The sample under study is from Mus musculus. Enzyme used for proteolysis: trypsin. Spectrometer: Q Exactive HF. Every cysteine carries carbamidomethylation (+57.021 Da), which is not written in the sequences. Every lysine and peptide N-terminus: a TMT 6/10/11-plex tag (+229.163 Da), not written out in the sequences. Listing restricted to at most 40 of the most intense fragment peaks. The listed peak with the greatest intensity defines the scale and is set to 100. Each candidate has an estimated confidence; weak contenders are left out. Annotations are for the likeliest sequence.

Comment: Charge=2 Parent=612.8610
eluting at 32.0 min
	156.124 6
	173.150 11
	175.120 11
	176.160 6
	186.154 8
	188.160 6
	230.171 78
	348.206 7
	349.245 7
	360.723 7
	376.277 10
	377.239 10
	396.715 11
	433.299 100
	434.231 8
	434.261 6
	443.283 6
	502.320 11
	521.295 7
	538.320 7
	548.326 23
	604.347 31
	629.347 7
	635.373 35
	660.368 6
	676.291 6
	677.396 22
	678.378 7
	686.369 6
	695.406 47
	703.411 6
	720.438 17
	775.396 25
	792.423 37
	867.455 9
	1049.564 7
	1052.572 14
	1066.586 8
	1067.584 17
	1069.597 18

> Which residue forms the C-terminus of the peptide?
Lysine, i.e. K.

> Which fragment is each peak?
376.28 [y1], 433.30 [y2], 548.33 [y3], 377.24 [b1], 434.26 [b2], 521.30 [b3], 677.40 [b4], 792.42 [b5], 396.72 [b5++], 660.37 [b4-NH3], 775.40 [b5-NH3], 349.25 [a1], 604.35 [parent-NH3++], 230.17 [whole tag]

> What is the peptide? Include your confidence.
FGSRN[Deamidated]GK (prob. 99%)

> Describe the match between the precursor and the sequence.
The calculated value is m/z 612.8587, and the resulting error is +3.8 ppm.

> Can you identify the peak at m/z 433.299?
It is y2 at m/z 433.299: the last 2 residues (GK), charge 1+.

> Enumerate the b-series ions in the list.
b1, b2, b3, b4 and b5.

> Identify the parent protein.
Peptidyl-prolyl cis-trans isomerase A (Ppia, P17742), residues 145 to 151.